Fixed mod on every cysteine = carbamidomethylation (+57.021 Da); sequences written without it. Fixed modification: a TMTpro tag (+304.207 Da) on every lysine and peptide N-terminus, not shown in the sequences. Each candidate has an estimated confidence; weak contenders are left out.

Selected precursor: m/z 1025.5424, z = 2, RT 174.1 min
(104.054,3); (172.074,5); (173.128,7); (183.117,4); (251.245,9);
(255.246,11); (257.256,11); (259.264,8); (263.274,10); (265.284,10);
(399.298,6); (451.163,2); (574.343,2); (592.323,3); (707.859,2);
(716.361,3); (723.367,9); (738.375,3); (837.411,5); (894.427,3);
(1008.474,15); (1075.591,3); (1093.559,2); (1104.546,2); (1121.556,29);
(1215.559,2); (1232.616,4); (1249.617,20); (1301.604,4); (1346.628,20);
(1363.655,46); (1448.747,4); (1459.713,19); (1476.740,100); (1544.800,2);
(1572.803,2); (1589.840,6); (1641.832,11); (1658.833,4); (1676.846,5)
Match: SEAMNGNLQNILSLLE, very high
Mods: only the fixed ones
Calculated mass: 2049.0737 Da
Error: -1.7 ppm
Termini: one end was not made by the enzyme
What each peak is:
574.34,y5
1658.83,y15
592.32,b3
723.37,b4
837.41,b5
894.43,b6
1008.47,b7
1121.56,b8
1249.62,b9
1363.66,b10
1476.74,b11
1589.84,b12
1676.85,b13
1641.83,y15-NH3
1104.55,b8-NH3
1346.63,b10-NH3
1459.71,b11-NH3
1572.80,b12-NH3
1093.56,a8
1448.75,a11
104.05,imm(M)

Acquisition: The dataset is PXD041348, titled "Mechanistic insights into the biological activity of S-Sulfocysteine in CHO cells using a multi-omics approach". Source species: Cricetulus griseus. Sample details: run type: fraction series; strain: CHO-K1 GS; material: cells; extract: tryptic peptides, high pH reversed-phase fraction; fraction: fraction 3. Digestion: trypsin. Which instrument? timsTOF Pro.